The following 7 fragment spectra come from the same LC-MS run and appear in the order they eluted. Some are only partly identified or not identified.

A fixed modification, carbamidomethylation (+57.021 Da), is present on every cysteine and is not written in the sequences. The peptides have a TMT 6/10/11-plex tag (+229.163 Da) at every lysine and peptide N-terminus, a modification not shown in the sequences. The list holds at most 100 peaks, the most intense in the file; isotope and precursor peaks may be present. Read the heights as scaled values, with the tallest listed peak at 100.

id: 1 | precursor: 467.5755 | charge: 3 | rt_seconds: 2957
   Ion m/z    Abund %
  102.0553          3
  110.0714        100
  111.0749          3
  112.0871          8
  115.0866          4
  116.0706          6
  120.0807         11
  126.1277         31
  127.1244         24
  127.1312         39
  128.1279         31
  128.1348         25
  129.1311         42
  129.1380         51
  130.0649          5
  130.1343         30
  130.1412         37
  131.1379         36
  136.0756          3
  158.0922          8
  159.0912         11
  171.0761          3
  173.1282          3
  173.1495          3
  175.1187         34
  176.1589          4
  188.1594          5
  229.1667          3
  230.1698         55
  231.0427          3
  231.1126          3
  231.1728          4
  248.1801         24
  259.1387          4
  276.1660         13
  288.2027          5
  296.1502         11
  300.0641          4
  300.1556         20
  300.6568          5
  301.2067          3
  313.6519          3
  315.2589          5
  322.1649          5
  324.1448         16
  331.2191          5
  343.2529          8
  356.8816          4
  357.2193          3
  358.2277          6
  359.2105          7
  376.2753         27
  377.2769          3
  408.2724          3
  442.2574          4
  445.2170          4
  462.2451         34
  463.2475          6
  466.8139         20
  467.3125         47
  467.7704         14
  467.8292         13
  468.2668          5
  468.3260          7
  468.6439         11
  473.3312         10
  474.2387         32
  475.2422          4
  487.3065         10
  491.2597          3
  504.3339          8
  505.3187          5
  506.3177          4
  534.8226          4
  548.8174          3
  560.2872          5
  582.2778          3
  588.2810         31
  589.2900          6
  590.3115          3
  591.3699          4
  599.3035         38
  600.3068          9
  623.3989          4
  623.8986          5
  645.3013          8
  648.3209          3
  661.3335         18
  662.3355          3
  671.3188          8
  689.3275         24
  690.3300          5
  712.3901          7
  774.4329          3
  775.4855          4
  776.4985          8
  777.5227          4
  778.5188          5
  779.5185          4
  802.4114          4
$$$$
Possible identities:
1) EDNTIHWTR	0.99
Monoisotopic mass: 1399.7047 Da
Explained intensity: 70%
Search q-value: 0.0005
Protein: Alpha-2-macroglobulin (A2M, Q7SIH1)
What each peak is: 175.1187 is y1, 276.1660 is y2, 462.2451 is y3, 599.3035 is y4, 300.1556 is y4(2+), 712.3901 is y5, 359.2105 is b1, 474.2387 is b2, 588.2810 is b3, 689.3275 is b4, 802.4114 is b5, 158.0922 is y1-NH3, 259.1387 is y2-NH3, 445.2170 is y3-NH3, 582.2778 is y4-NH3, 671.3188 is b4-H2O, 331.2191 is a1, 560.2872 is a3, 661.3335 is a4, 296.1502 is internal-HW-CO, 324.1448 is internal-HW, 102.0553 is E immonium, 110.0714 is H immonium, 112.0871 is R-NH3 immonium, 159.0912 is W immonium, 230.1698 is whole tag, 126.1277 is reporter, 127.1244 is reporter, 127.1312 is reporter, 128.1279 is reporter, 128.1348 is reporter, 129.1311 is reporter, 129.1380 is reporter, 130.1343 is reporter, 130.1412 is reporter, 131.1379 is reporter, 111.0749 is H immonium isotope, 231.1728 is whole tag isotope, 300.6568 is y4(2+) isotope, 463.2475 is y3 isotope, 475.2422 is b2 isotope, 589.2900 is b3 isotope, 600.3068 is y4 isotope, 662.3355 is a4 isotope, 690.3300 is b4 isotope

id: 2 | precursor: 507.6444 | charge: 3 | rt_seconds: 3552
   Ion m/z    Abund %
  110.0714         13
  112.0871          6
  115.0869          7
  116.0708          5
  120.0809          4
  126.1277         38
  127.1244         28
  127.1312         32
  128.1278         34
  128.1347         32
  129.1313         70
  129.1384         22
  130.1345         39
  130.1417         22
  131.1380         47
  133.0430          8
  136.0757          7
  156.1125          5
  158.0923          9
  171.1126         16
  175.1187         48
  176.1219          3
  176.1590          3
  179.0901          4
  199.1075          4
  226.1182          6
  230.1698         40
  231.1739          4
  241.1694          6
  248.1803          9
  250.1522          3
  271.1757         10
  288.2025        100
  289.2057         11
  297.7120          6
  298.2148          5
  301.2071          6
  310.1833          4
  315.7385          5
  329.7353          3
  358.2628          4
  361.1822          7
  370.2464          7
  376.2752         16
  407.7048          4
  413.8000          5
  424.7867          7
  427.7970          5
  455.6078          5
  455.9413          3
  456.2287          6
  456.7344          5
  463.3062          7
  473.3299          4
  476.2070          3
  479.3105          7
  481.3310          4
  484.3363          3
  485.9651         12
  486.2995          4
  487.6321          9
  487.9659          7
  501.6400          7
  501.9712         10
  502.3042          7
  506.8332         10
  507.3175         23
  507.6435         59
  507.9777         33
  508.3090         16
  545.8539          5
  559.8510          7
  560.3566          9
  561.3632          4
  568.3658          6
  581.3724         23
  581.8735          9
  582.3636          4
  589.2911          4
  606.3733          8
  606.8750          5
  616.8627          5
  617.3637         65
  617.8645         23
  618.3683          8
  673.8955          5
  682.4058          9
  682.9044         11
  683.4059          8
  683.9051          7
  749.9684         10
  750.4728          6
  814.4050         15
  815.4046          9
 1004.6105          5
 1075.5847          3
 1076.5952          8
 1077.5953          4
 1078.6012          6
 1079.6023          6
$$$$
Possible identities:
1) AKPVLEDLR plus a sodium ion in place of a proton (+21.982 Da), site not determined	0.90
Protein: Apolipoprotein A-I (APOA1, P15497)
What each peak is: 175.1187 is y1, 288.2025 is y2, 301.2071 is b1, 329.7353 is b2(2+), 427.7970 is b4(2+), 484.3363 is b5(2+), 559.8510 is b6(2+), 617.3637 is b7(2+), 158.0923 is y1-NH3, 271.1757 is y2-NH3, 501.6400 is p-H2O(3+), 501.9712 is p-NH3(3+), 507.6435 is p(3+), 112.0871 is R-NH3 immonium, 230.1698 is whole tag, 126.1277 is reporter, 127.1244 is reporter, 127.1312 is reporter, 128.1278 is reporter, 128.1347 is reporter, 129.1313 is reporter, 129.1384 is reporter, 130.1345 is reporter, 130.1417 is reporter, 131.1380 is reporter, 176.1219 is y1 isotope, 231.1739 is whole tag isotope, 289.2057 is y2 isotope, 502.3042 is p-NH3(3+) isotope, 507.9777 is p(3+) isotope, 508.3090 is p(3+) 2nd isotope, 560.3566 is b6(2+) isotope, 617.8645 is b7(2+) isotope, 618.3683 is b7(2+) 2nd isotope

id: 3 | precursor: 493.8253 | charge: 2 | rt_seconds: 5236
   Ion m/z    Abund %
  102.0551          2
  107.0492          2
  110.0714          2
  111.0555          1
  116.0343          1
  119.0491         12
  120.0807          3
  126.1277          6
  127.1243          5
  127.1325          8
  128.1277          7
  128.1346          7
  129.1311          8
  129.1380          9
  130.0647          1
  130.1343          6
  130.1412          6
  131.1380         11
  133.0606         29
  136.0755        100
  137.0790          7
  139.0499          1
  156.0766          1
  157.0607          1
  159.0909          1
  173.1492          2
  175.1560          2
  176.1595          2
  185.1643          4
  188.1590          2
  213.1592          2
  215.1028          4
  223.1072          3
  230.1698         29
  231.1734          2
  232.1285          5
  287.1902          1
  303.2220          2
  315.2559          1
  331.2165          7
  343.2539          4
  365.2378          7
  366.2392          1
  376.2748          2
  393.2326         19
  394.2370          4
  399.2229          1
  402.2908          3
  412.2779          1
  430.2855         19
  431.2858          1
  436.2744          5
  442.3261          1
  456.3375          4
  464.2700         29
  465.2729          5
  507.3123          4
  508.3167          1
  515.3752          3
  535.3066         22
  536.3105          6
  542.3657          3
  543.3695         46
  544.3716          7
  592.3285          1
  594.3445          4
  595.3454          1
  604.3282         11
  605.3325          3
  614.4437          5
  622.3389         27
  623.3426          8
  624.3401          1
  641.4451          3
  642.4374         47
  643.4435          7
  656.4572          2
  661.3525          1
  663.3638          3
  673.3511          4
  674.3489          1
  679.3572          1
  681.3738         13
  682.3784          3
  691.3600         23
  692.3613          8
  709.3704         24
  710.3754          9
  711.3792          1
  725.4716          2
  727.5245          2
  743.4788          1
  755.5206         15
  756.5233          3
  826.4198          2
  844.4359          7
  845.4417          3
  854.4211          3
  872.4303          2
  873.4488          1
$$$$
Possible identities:
1) TVLVLVN	0.98
Monoisotopic mass: 985.6375 Da
Explained intensity: 41%
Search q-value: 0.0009
Cleavage: one end was not made by the enzyme
What each peak is: 133.0606 is y1, 232.1285 is y2, 331.2165 is b1, 430.2855 is b2, 543.3695 is b3, 642.4374 is b4, 755.5206 is b5, 116.0343 is y1-NH3, 215.1028 is y2-NH3, 412.2779 is b2-H2O, 303.2220 is a1, 402.2908 is a2, 515.3752 is a3, 614.4437 is a4, 727.5245 is a5, 230.1698 is whole tag, 126.1277 is reporter, 127.1243 is reporter, 127.1325 is reporter, 128.1277 is reporter, 128.1346 is reporter, 129.1311 is reporter, 129.1380 is reporter, 130.1343 is reporter, 130.1412 is reporter, 131.1380 is reporter, 231.1734 is whole tag isotope, 431.2858 is b2 isotope, 544.3716 is b3 isotope, 643.4435 is b4 isotope, 756.5233 is b5 isotope

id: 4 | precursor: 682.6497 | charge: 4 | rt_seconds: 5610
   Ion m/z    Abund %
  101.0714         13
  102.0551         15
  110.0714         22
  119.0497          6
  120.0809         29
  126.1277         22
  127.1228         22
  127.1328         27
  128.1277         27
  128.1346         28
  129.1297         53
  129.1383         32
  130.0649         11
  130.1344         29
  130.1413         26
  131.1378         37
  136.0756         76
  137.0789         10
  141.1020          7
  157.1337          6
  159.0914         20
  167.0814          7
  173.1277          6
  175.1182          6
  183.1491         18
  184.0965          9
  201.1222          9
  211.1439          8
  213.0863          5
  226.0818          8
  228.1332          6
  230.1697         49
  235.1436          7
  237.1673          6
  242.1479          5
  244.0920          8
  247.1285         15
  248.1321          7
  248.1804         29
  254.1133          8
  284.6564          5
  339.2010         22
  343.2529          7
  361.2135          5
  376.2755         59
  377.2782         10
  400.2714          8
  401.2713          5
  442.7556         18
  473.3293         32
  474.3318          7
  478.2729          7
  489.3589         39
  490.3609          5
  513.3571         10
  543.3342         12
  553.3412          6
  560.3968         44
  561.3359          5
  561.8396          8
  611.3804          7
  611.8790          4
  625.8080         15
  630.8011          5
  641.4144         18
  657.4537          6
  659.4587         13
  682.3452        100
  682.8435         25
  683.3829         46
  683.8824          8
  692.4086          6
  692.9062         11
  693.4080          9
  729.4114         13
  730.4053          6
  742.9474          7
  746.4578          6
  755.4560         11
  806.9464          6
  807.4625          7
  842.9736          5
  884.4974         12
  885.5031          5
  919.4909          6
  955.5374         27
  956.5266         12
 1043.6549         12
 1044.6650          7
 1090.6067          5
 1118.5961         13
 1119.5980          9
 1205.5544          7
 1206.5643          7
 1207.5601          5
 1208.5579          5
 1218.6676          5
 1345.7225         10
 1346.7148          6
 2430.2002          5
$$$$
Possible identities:
1) IGLQNEAYVQPIQPSSLVALK as its M+1 isotope	0.70
2) IGLQNEAYVQPIQ[Deamidated]PSSLVALK	0.25
The extra dalton could be deamidation or an isotope peak.
Protein: Complement C3 (LOC528040, E1B805)
What each peak is, taking the likeliest candidate: 376.2755 is y1, 489.3589 is y2, 560.3968 is y3, 659.4587 is y4, 1043.6549 is y8, 343.2529 is b1, 400.2714 is b2, 513.3571 is b3, 641.4144 is b4, 755.4560 is b5, 884.4974 is b6, 955.5374 is b7, 1118.5961 is b8, 1345.7225 is b10, 746.4578 is y12-H2O(2+), 1090.6067 is a8, 339.2010 is internal-QPI, 101.0714 is Q immonium, 102.0551 is E immonium, 136.0756 is Y immonium, 230.1697 is whole tag, 126.1277 is reporter, 127.1228 is reporter, 127.1328 is reporter, 128.1277 is reporter, 128.1346 is reporter, 129.1297 is reporter, 129.1383 is reporter, 130.1344 is reporter, 130.1413 is reporter, 131.1378 is reporter, 137.0789 is Y immonium isotope, 377.2782 is y1 isotope, 490.3609 is y2 isotope, 885.5031 is b6 isotope, 1044.6650 is y8 isotope, 1119.5980 is b8 isotope, 1346.7148 is b10 isotope

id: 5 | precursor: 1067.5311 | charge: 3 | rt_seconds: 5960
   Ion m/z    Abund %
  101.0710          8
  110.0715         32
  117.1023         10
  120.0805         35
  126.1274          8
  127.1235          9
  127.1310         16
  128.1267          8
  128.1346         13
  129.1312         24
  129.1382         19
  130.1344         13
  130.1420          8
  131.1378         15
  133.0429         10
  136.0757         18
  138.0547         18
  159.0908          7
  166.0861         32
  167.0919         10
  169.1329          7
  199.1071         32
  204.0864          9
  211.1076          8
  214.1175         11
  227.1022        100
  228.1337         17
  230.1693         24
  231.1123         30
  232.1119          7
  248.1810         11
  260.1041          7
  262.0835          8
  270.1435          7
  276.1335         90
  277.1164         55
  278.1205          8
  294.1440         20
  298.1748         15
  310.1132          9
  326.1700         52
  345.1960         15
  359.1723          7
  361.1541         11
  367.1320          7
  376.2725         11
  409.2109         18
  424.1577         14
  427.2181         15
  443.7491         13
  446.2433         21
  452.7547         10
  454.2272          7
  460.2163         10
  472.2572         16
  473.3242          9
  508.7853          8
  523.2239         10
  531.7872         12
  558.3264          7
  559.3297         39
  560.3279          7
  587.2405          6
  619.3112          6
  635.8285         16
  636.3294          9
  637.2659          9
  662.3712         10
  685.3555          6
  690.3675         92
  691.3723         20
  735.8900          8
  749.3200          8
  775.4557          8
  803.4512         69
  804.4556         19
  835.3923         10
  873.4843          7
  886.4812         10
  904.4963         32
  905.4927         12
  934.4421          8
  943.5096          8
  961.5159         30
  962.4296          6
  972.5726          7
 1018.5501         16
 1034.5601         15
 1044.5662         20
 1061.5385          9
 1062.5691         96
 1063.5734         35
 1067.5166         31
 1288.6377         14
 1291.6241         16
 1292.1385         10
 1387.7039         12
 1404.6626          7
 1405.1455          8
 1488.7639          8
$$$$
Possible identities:
1) DTLMITGTPEVTCVVVNVGHDNPEVQF	0.99
Monoisotopic mass: 3199.5732 Da
Explained intensity: 63%
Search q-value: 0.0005
Cleavage: one end was not made by the enzyme
What each peak is: 166.0861 is y1, 294.1440 is y2, 619.3112 is y5, 345.1960 is b1, 446.2433 is b2, 559.3297 is b3, 690.3675 is b4, 803.4512 is b5, 904.4963 is b6, 961.5159 is b7, 1062.5691 is b8, 1488.7639 is b12, 1291.6241 is b22(2+), 276.1335 is y2-H2O, 277.1164 is y2-NH3, 886.4812 is b6-H2O, 943.5096 is b7-H2O, 1044.5662 is b8-H2O, 662.3712 is a4, 775.4557 is a5, 1061.5385 is p-H2O(3+), 310.1132 is internal-GHD, 326.1700 is internal-PEV, 359.1723 is internal-CVV, 361.1541 is internal-VTC, 367.1320 is internal-HDN, 424.1577 is internal-GHDN, 427.2181 is internal-TPEV, 454.2272 is internal-PEVQ, 101.0710 is Q immonium, 110.0715 is H immonium, 120.0805 is F immonium, 133.0429 is C(cam) immonium, 230.1693 is whole tag, 126.1274 is reporter, 127.1235 is reporter, 127.1310 is reporter, 128.1267 is reporter, 128.1346 is reporter, 129.1312 is reporter, 129.1382 is reporter, 130.1344 is reporter, 130.1420 is reporter, 131.1378 is reporter, 278.1205 is y2-NH3 isotope, 560.3279 is b3 isotope, 691.3723 is b4 isotope, 804.4556 is b5 isotope, 905.4927 is b6 isotope, 1063.5734 is b8 isotope

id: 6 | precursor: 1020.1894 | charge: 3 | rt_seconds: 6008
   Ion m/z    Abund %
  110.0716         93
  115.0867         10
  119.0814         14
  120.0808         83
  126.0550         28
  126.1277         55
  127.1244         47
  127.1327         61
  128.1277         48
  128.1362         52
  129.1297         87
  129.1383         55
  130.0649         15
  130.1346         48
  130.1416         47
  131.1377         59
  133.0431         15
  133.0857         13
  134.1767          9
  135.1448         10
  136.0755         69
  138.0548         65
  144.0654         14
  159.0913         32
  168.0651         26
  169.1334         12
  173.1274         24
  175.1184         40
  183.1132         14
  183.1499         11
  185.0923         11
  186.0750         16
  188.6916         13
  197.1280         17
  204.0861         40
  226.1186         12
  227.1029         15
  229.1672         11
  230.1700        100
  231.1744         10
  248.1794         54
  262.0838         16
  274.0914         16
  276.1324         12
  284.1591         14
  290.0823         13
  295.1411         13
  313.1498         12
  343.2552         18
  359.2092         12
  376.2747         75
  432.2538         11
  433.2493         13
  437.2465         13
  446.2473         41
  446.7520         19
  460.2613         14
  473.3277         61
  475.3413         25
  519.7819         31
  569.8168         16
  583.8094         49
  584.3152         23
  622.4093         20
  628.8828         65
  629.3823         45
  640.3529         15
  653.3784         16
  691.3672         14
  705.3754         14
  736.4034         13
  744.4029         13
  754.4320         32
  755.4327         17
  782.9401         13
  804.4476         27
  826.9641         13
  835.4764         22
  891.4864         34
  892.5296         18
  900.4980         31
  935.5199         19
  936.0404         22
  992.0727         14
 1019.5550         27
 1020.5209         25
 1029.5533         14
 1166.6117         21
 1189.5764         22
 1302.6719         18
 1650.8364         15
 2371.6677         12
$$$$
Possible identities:
1) LYFTHFQLEPSYLCEYDFVK as its M+1 isotope	0.99
Monoisotopic mass: 3056.5400 Da
Explained intensity: 56%
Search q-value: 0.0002
Protein: Complement C1s subcomponent (MASP2, E1BJ49)
What each peak is: 376.2747 is y1, 475.3413 is y2, 622.4093 is y3, 900.4980 is y5, 1029.5533 is y6, 1189.5764 is y7, 343.2552 is b1, 653.3784 is b3, 754.4320 is b4, 891.4864 is b5, 446.2473 is b5(2+), 519.7819 is b6(2+), 1166.6117 is b7, 583.8094 is b7(2+), 640.3529 is b8(2+), 437.2465 is b5-H2O(2+), 744.4029 is b10-H2O(2+), 110.0716 is H immonium, 120.0808 is F immonium, 133.0431 is C(cam) immonium, 136.0755 is Y immonium, 230.1700 is whole tag, 126.1277 is reporter, 127.1244 is reporter, 127.1327 is reporter, 128.1277 is reporter, 128.1362 is reporter, 129.1297 is reporter, 129.1383 is reporter, 130.1346 is reporter, 130.1416 is reporter, 131.1377 is reporter, 231.1744 is whole tag isotope, 446.7520 is b5(2+) isotope, 584.3152 is b7(2+) isotope, 755.4327 is b4 isotope

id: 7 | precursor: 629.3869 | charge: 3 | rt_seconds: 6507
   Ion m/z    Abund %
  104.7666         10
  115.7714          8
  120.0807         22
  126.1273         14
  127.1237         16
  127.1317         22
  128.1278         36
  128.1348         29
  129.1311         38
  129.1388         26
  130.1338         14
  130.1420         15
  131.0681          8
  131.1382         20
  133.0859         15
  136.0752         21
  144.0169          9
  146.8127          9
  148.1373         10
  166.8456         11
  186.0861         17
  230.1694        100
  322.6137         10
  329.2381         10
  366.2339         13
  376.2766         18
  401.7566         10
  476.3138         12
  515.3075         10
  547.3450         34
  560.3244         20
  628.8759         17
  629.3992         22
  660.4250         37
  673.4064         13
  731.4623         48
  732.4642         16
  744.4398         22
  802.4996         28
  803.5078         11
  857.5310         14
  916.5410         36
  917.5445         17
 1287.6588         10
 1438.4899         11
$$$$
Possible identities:
1) VFALAANLIAIDS[Dehydrated]K	0.50
2) VFALAANLIAID[Dehydrated]SK	0.40
Too few site-determining ions to place the modification firmly.
What each peak is, taking the likeliest candidate: 376.2766 is y1, 560.3244 is y3, 673.4064 is y4, 744.4398 is y5, 857.5310 is y6, 329.2381 is b1, 476.3138 is b2, 547.3450 is b3, 660.4250 is b4, 731.4623 is b5, 802.4996 is b6, 916.5410 is b7, 186.0861 is internal-AN, 120.0807 is F immonium, 230.1694 is whole tag, 126.1273 is reporter, 127.1237 is reporter, 127.1317 is reporter, 128.1278 is reporter, 128.1348 is reporter, 129.1311 is reporter, 129.1388 is reporter, 130.1338 is reporter, 130.1420 is reporter, 131.1382 is reporter, 732.4642 is b5 isotope, 803.5078 is b6 isotope, 917.5445 is b7 isotope

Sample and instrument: The sample was obtained from Bos taurus. The study asks how the plasma proteome of dairy cows changes during the transition from late pregnancy to early lactation, and whether it differs between over-conditioned (high body condition score) and normal cows. Plasma from 5 cows per group at days -49, +7 and +21 relative to calving was measured by TMT 10plex quantitative proteomics, with a pooled internal standard in each plex. Digestion protease: trypsin. Acquired on Q Exactive Plus.